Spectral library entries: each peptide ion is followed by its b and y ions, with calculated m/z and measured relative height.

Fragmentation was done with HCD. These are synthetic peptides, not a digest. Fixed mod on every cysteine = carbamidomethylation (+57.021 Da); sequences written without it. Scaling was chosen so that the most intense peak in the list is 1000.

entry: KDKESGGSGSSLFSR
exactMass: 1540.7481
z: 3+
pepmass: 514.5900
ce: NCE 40
mass: [175.119,244.129,261.655,262.151,323.164,372.224,409.219,467.217,501.267,522.303,588.299,609.336,645.320,684.326,696.367,702.342,753.389,789.374,840.421,846.395,897.442,933.427,954.464,1020.459,1041.496,1170.539]
i: [310,110,30,260,10,20,1000,10,30,480,30,580,50,20,260,50,290,30,80,40,50,20,40,10,40,20]
label: ["y1","b2","y4^2","y2","b6^2","b3","y3","b10^2","b4","y4","b5","y5","b6","b14^2","y6","b7","y7","b8","y8","b9","y9","b10","y10","b11","y11","y12"]

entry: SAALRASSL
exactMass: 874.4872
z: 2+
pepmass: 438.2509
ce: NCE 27
mass: [132.102,159.076,219.134,230.114,359.216,394.735,499.299,533.304,570.336,646.388,657.368,717.425,744.400,788.462]
i: [120,420,120,110,40,10,60,150,40,290,140,1000,170,70]
label: ["y1","b2","y2","b3","y7^2","y8^2","b5","y5","b6","y6","b7","y7","b8","y8"]

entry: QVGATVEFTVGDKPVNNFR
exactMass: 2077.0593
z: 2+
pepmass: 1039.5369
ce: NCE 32
mass: [175.119,228.134,285.156,322.187,436.230,457.241,550.273,697.365,746.394,811.420,861.944,874.489,925.973,975.508,989.516,1046.538,1145.606,1246.654,1393.722,1522.765,1621.833]
i: [150,160,110,90,80,70,70,80,800,80,100,1000,270,240,190,770,370,530,430,590,210]
label: ["y1","b2","b3","y2","y3","b5","y4","y12^2","y6","y14^2","y15^2","y7","y17^2","y18^2","y8","y9","y10","y11","y12","y13","y14"]

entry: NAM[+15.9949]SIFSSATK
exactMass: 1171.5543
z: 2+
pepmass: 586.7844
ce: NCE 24
mass: [147.113,186.087,248.160,319.198,333.123,406.230,420.155,493.262,494.244,529.763,533.239,640.330,680.307,753.414,840.446,987.482,1058.519]
i: [60,350,70,50,340,90,110,260,410,290,80,890,30,280,1000,630,20]
label: ["y1","b2","y2","y3","b3","y4","b4","y5","y9^2","y10^2","b5","y6","b6","y7","y8","y9","y10"]

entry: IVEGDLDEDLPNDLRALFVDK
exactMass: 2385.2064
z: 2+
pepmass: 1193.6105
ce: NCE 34
mass: [147.113,213.160,262.140,342.202,361.208,508.277,514.251,627.335,644.356,692.398,700.898,742.362,822.933,848.499,871.404,880.447,936.989,961.583,986.431,1023.013,1076.610,1087.534,1190.653,1287.706,1400.790,1515.817,1644.859,1759.886,1872.970]
i: [120,380,280,80,190,170,220,60,80,80,90,100,70,140,60,70,90,630,170,160,100,80,70,1000,430,210,180,140,60]
label: ["y1","b2","y2","b3","y3","y4","b5","b6","y11^2","y6","y12^2","b7","y14^2","y7","b8","y15^2","y16^2","y8","b9","y18^2","y9","y19^2","y10","y11","y12","y13","y14","y15","y16"]

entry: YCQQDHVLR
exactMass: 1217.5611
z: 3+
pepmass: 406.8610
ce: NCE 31
mass: [175.119,262.669,288.203,320.182,324.101,387.271,448.241,524.330,528.256,639.357,767.416]
i: [764,291,655,127,146,563,146,746,582,1000,673]
label: ["y1","y4^2","y2","y5^2","b2","y3","y7^2","y4","y8^2","y5","y6"]

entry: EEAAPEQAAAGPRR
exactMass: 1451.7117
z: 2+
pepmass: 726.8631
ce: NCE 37
mass: [175.119,259.092,330.130,349.706,401.167,413.736,428.273,478.257,485.294,526.783,556.331,562.302,597.821,627.369,662.342,698.406,755.321,826.464,955.507,1052.560,1123.597,1194.634,1278.607]
i: [320,380,510,40,70,320,40,20,80,1000,80,290,710,90,320,110,10,80,40,440,50,40,80]
label: ["y1","b2","b3","y7^2","b4","y8^2","y3","y9^2","y4","y10^2","y5","y11^2","y12^2","y6","y13^2","y7","b7","y8","y9","y10","y11","y12","b13"]

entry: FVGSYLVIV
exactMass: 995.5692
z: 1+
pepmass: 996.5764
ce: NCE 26
mass: [231.170,247.144,304.166,330.239,391.198,443.323,554.261,606.386,667.345,766.413,879.497]
i: [50,50,40,20,60,20,160,20,1000,860,310]
label: ["y2","b2","b3","y3","b4","y4","b5","y5","b6","b7","b8"]

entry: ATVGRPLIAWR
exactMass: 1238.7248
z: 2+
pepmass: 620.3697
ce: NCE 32
mass: [173.092,175.119,272.160,329.182,361.198,378.232,432.235,440.274,484.793,485.283,534.327,545.319,584.851,658.404,695.420,755.456,808.504,879.541,1065.620]
i: [170,570,30,30,50,60,90,40,70,360,60,70,30,20,60,1000,210,370,310]
label: ["b2","y1","b3","b4","y2","y6^2","y3","b9^2","y8^2","b5","y9^2","y4","y10^2","y5","b7","y6","b8","b9","b10"]

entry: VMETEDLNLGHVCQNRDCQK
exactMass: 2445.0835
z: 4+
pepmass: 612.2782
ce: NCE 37
mass: [147.113,231.116,275.171,360.159,435.202,461.206,467.875,543.584,550.229,554.735,581.279,604.269,619.621,620.287,671.304,672.798,696.318,701.309,706.330,749.837,757.851,814.873,820.373,871.415,928.928,932.403,948.432,993.449,1043.973,1045.487,1108.462,1207.531,1344.590,1401.611,1514.695]
i: [180,340,40,40,230,20,40,50,80,120,40,240,30,20,20,410,50,1000,120,60,460,670,200,410,410,30,140,230,180,30,540,320,80,150,20]
label: ["y1","b2","y2","b3","y3","b4","y11^3","y13^3","y4","y8^2","y14^3","y9^2","y15^3","b11^2","b17^3","y10^2","y17^3","y11^2","y5","b13^2","y12^2","y13^2","y6","y14^2","y15^2","b8","y7","y16^2","y17^2","b9","y8","y9","y10","y11","y12"]